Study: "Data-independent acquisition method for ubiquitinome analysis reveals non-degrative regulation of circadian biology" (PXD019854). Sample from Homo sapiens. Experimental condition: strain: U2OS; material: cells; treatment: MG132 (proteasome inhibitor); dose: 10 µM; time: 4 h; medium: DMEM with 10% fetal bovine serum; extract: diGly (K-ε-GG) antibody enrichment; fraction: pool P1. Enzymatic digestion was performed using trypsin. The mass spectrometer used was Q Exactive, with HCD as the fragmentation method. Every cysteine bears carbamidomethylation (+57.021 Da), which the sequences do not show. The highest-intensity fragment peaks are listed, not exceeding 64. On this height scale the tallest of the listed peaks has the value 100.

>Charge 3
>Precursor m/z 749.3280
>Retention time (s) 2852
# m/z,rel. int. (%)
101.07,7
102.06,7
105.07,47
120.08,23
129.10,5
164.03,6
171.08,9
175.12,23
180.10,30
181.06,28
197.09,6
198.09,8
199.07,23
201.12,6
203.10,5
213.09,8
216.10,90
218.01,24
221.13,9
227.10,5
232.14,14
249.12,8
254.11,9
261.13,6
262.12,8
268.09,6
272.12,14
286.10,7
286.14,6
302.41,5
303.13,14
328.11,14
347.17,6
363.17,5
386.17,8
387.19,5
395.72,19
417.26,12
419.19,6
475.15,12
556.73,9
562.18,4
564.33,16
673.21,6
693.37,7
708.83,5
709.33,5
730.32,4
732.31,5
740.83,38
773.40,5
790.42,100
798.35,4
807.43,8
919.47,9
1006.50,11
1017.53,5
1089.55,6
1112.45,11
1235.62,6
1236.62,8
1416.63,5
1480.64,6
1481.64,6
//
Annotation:
y(5) 790.42
b(2) 216.10
y(11)^2 740.83
imm(F) 120.08
y(1) 175.12
b(2)-17 199.07
y(5)^2 395.72
y(3) 564.33
int PDD 328.11
b(3) 303.13
int PDDM[+15.9949] 475.15
y(2) 417.26
y(7) 1006.50
int TF-28 221.13
y(6) 919.47
int FN 262.12
b(4)-18 386.17
int PD 213.09
b(2)-18 198.09
int TF 249.12
imm(E) 102.06
y(4) 693.37
b(3)-17 286.10
imm(Q) 101.07
y(11)+i 1481.64
y(11) 1480.64
y(11)-64^2+i 709.33
int TT 203.10
int EP 227.10
y(11)-64^2 708.83
int TFN 363.17
y(5)-17 773.40
y(11)-17^2 732.31
int PDDM[+15.9949]S 562.18
Possible peptides:
#1 SQSTTFNPDDM[+15.9949]SEPEFK[+114.0429]R (prob. 99%)
Mods: oxidation on M11 and a diglycine remnant of ubiquitin on K17
Chemical formula: C93H140N26O37S
Calculated monoisotopic mass: 2244.9593 Da
Share of listed intensity explained: 63%
Bonds covered: 10 of 17
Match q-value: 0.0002
Protein match: Liprin-beta-1 (PPFIBP1, Q86W92)
Protein's organism: Homo sapiens
Measured neutral mass: 2244.962 Da
Residues the ladder does not order: S1-Q2, T4-N7, P8-M11